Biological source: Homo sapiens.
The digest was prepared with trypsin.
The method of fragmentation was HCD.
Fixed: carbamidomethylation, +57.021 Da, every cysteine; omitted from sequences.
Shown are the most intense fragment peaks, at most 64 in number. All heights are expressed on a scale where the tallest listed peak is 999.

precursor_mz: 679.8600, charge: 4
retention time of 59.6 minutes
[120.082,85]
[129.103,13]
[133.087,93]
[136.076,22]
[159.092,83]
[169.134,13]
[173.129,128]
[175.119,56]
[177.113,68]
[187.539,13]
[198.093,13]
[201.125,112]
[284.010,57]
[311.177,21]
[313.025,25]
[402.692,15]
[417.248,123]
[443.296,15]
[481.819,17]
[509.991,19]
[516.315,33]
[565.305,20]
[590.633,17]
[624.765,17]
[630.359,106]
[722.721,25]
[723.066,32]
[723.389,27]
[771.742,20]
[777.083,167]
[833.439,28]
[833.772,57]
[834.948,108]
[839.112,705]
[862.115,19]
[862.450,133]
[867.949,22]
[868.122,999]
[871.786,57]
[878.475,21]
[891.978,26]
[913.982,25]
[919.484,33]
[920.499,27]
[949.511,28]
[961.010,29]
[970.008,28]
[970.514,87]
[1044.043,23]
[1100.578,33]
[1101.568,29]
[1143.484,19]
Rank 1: ISWYLRDIITRYQETFNVIER selected as M+1 (prob. 0.50) / ISWYLRDIITRYQ[Deamidated]ETFNVIER (prob. 0.40)
A deamidated peptide is hard to tell from a heavier isotope of the unmodified one.
Source protein: Delta(3,5)-Delta(2,4)-dienoyl-CoA isomerase, mitochondrial (ECH1, Q13011); Position in protein: 138-158; Protein's organism: Homo sapiens
Explained peaks (best match):
120.08  Imm-F
136.08  Imm-Y
159.09  Imm-W
173.13  a2
175.12  y1
201.13  b2
417.25  y3
516.32  y4
630.36  y5
722.72  y17^3
777.08  y18^3
834.95  y13^2
839.11  y19^3
868.12  y20^3
878.48  y7
919.48  b14^2
961.01  b15-18^2
970.01  b15^2
970.51  b15^2+i
1100.58  b17^2